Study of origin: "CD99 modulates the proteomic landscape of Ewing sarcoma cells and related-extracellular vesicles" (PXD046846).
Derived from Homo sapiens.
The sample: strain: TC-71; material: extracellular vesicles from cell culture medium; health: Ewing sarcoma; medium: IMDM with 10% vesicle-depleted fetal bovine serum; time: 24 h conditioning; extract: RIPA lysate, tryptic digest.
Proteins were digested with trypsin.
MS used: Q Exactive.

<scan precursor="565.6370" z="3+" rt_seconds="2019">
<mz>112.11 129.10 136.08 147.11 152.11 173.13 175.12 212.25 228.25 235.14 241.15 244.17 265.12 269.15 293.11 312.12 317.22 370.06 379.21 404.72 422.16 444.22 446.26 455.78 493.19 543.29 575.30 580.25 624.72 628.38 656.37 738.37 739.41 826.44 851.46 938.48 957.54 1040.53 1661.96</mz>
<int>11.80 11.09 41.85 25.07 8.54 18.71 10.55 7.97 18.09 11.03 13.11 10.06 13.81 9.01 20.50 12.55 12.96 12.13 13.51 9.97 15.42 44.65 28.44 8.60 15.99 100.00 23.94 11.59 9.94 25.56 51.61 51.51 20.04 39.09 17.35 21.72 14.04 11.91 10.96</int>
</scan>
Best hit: (cam)-RTEVLTSLYEEAVK
Reliability: tentative, 50%
Lower-ranked matches: RTE(cam)VLTSLYEEAVK (doubtful, 20%)
Fragment matches under the best match: 129.10 -> y1-H2O | 136.08 -> immonium Y | 147.11 -> y1 | 265.12 -> internal YE-CO | 293.11 -> internal YE | 317.22 -> y3 | 379.21 -> b6^2 | 422.16 -> internal YEE | 444.22 -> b3 | 446.26 -> y4 | 493.19 -> internal YEEA | 543.29 -> b4 | 575.30 -> y5 | 628.38 -> a5 | 656.37 -> b5 | 738.37 -> y6 | 739.41 -> b6-H2O | 826.44 -> b7-H2O | 851.46 -> y7 | 938.48 -> y8 | 957.54 -> b8